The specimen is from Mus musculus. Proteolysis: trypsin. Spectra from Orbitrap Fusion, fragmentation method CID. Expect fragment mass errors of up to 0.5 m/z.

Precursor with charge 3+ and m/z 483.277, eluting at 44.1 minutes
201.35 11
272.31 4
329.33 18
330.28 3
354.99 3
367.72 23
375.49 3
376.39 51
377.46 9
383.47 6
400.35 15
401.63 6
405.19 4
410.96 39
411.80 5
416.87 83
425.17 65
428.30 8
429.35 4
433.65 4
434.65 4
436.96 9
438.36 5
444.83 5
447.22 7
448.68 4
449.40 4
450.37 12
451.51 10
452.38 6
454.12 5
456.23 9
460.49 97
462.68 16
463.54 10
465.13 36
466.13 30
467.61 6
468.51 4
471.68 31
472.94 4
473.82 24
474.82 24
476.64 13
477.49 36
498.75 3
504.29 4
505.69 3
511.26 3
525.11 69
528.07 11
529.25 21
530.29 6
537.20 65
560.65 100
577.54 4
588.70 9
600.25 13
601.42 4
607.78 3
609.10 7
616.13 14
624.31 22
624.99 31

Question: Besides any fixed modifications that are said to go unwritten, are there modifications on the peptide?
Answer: Yes (a TMT 6/10/11-plex tag on K8 and a TMT 6/10/11-plex tag on K9).

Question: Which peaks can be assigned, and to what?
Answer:
- 376.39: y1 +K(+229.16)
- 425.17: y3(2+) +DK(+229.16)
- 460.49: y4(2+) +A
- 525.11: y5(2+) +E
- 560.65: y6(2+) +A
- 416.87: y7(3+) +Q
- 329.33: b3 +AEQ
- 400.35: b4 +A
- 529.25: b5 +E
- 600.25: b6 +A
- 537.20: b8(2+) +DK(+229.16)
- 528.07: b8-18(2+)
- 477.49: p-18(3+)
- 377.46: y1 iso1
- 530.29: b5 iso1
- 601.42: b6 iso1

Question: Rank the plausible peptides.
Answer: AEQAEADK(+229.16)K(+229.16)
Confidence in the match: 0.99

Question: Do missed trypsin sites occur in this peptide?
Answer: 1 found, after K8.

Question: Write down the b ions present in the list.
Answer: b3, b4, b5, b6 and b8.